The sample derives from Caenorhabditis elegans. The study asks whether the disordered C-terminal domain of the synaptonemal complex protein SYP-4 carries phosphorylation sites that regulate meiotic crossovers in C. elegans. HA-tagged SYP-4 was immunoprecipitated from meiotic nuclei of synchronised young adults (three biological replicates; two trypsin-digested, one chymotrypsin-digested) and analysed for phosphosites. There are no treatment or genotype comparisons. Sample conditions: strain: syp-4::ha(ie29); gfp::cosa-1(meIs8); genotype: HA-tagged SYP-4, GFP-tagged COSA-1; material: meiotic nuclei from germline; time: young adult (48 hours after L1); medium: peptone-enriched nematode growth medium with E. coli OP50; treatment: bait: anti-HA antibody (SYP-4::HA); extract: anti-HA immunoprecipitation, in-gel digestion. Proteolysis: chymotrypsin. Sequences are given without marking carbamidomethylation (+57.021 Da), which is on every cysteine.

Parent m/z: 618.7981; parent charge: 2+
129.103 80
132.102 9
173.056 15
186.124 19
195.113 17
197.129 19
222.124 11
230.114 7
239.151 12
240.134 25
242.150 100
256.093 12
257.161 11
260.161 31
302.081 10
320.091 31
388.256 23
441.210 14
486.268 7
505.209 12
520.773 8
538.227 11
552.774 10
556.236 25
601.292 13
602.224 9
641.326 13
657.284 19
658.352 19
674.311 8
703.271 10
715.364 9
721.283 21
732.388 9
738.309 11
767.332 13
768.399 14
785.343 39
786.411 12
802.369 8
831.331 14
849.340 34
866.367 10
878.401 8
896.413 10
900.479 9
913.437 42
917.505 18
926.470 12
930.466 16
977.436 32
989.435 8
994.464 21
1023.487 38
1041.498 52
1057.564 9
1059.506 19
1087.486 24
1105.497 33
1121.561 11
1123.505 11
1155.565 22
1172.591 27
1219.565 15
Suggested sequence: DGM[+15.9949]GKDTQKQL
Conf.: 0.99
PTMs: oxidation on M3
Elemental formula: C49H85N15O20S
Theoretical neutral mass: 1235.5816 Da
Precursor error: +0.0 ppm
Share of listed intensity explained: 56%
Bonds covered: 8 of 10
Order taken from the database: G4-K5, D6-T7
Ion assignments: y2-H2O = 242.150 | b10-CH4SO = 1041.498 | b9-CH4SO = 913.437 | b8-CH4SO = 785.343 | b8 = 849.340 | b10 = 1105.497 | b9 = 977.436 | b3 = 320.091 | y2 = 260.161 | b6-CH4SO = 556.236 | b10-H2O = 1087.486 | y3 = 388.256 | b7 = 721.283 | b7-CH4SO = 657.284 | y8 = 917.505 | b2 = 173.056 | b5-CH4SO = 441.210 | b8-H2O = 831.331 | b3-CH4SO = 256.093 | b5 = 505.209 | y10 = 1121.561 | b7-H2O = 703.271 | b3-H2O = 302.081 | y10-NH3++ = 552.774 | y8-NH3 = 900.479 | b6-H2O = 602.224 | y6-NH3 = 715.364 | y10-CH4SO = 1057.564 | y6 = 732.388 | y1 = 132.102 | internal TQKQ = 486.268